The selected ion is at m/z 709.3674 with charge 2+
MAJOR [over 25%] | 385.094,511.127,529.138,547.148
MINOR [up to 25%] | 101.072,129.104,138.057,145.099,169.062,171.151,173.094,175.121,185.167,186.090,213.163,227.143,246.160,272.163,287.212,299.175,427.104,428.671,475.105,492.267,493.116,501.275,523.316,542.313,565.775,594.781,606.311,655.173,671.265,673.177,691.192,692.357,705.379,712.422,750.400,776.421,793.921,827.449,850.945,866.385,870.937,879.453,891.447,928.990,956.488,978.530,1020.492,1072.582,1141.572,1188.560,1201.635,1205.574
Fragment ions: y1 +R at 175.121; y2 +A at 246.160; y4 +M[+15.9949]V at 492.267; y5 +N at 606.311; y6 +V at 705.379; y7 +A at 776.421; y8 +D at 891.447; y9 +E at 1020.492; y11 +GQ at 1205.574; b2 +VI at 213.163; y5-CH4SO at 542.313; y7-CH4SO at 712.422; y8-CH4SO at 827.449; y9-CH4SO at 956.488; y10-H2O++ at 565.775; y11-CH4SO at 1141.572; y11-NH3++ at 594.781; a2 at 185.167; Q immonium at 101.072
Ranked matches: {"VIGQEDAVNM[+15.9949]VAR": "90%"}
Modifications: oxidation on M10 | Monoisotopic mass: 1416.7031 Da | Precursor mass error: +12.1 ppm | Matched intensity: 17% | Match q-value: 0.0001 | Measured neutral mass: 1416.720 Da | Stretches of unproven order: V1-I2, G3-Q4, M10-V11
Probable second peptide in the scan: TAVVGNSGQIESQSLRPEQK, 3+, precursor 710.05. Ions: b2 at 173.094; b3 at 272.163; y4 at 501.275; y9 at 1072.582; y10 at 1201.635

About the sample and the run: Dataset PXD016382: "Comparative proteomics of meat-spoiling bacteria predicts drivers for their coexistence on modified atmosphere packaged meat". Experimental condition: material: bacterial cells; medium: meat simulation medium; time: exponential growth phase. The proteins underwent trypsin digestion. Note that the data were acquired on Q Exactive HF-X with HCD fragmentation.